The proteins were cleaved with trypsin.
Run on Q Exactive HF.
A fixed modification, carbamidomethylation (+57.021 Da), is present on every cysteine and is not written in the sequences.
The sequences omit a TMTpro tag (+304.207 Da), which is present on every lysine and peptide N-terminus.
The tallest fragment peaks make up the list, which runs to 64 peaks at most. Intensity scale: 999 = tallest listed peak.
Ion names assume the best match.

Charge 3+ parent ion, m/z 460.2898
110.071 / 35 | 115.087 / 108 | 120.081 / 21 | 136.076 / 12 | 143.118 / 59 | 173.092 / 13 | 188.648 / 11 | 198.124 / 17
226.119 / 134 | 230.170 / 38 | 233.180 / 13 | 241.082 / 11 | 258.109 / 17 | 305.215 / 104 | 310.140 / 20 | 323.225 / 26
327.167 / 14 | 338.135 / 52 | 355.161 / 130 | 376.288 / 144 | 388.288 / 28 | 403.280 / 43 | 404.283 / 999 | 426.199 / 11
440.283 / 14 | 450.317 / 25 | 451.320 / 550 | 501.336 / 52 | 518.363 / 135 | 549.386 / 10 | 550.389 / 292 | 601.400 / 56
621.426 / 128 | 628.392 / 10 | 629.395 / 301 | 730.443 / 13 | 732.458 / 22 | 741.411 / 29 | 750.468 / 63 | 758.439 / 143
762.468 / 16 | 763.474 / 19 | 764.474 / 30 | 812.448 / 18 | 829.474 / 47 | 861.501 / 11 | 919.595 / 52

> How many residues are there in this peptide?
7 residues long.

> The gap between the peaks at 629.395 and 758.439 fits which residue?
The match is glutamate (E): gap 129.044, residue mass 129.043.

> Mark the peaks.
b1 at 404.283; y1 at 451.320; b3 at 629.395; y2 at 550.389; a1 at 376.288; b4 at 758.439; int(PQ) at 226.119; int(PQE) at 355.161; y3 at 621.426; cleaved tag at 305.215; y4 at 750.468; a3 at 601.400; b2 at 501.336; b5 at 829.474; b4-NH3 at 741.411; y4-H2O at 732.458; b5-NH3 at 812.448; int(QE) at 258.109; int(PQ-CO) at 198.124; a4 at 730.443; int(PQEA) at 426.199; y5-NH3 at 861.501

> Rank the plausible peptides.
VPQEAVK, 99%

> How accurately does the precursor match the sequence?
m/z calculated: 460.2898. Resulting error: -0.1 ppm.

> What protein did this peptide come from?
Tudor and KH domain-containing protein (Tdrkh, A6K2Q7), residues 59 to 65; it is shared, with other genes numbering 1.